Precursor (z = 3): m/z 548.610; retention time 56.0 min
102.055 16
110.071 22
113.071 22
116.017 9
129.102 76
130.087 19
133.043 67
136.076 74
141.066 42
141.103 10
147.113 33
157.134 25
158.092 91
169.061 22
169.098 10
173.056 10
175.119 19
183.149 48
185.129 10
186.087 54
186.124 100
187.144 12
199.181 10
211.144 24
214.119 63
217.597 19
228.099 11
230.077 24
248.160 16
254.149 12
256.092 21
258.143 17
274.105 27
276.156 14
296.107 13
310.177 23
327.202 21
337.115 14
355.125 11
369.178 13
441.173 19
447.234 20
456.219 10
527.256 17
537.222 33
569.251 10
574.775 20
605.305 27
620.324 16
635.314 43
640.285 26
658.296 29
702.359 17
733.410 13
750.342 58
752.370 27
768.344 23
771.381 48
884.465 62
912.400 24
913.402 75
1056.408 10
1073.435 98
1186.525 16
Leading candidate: PLLGDPTSENKTDEK
ID confidence: 0.90
Alternative assignments: none close
Modified residues: none
Molecular formula: C69H114N18O28
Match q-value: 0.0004
Protein match: Reticulon-4 (RTN4, Q9NQC3)
Position in protein: 481-495
Species: Homo sapiens
Order not shown by the fragments: P1-L2, L3-D5, P6-N10, K11-D13
Explained peaks: 102.055 -> immonium E; 129.102 -> y(1)-H2O; 130.087 -> y(1)-NH3; 147.113 -> y(1); 183.149 -> a(2); 211.144 -> b(2); 258.143 -> y(2)-H2O; 276.156 -> y(2); 574.775 -> y(10)(2+); 620.324 -> y(5)

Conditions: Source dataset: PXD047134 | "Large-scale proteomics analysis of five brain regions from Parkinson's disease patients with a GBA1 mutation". Sample origin: Homo sapiens. Recorded for this sample: material: brain tissue; clinical group: idiopathic Parkinson's disease. The proteins underwent trypsin digestion. The instrument was Q Exactive HF, and the fragmentation method was HCD.